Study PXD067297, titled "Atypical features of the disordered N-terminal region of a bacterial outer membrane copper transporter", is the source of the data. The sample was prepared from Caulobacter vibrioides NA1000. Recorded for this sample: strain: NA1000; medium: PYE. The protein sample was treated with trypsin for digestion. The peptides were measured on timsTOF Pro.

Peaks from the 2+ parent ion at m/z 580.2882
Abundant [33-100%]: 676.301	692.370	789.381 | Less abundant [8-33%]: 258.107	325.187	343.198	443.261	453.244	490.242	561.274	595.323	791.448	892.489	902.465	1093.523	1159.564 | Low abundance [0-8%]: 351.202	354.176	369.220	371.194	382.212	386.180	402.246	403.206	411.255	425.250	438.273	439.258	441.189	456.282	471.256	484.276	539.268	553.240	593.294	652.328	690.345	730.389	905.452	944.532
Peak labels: 676.30 -> y6; 789.38 -> y7; 561.27 -> y5; 1159.56 -> parent; 902.47 -> y8; 490.24 -> y4; 258.11 -> b3; 343.20 -> a4; 371.19 -> b4; 386.18 -> y3-NH3; 456.28 -> a5; 652.33 -> b7-H2O; 484.28 -> b5; 403.21 -> y3
Peptide: AGELLDASNNR
P(correct): 99%
Modifications: none | Share of listed intensity explained: 56% | Backbone bonds with an ion: 6 of 10 | Protein: Small ribosomal subunit protein uS7 (rpsG, B8H415) | Species: Caulobacter vibrioides | Observed mass: 1158.562 Da | Peptide ends: one end was not made by the enzyme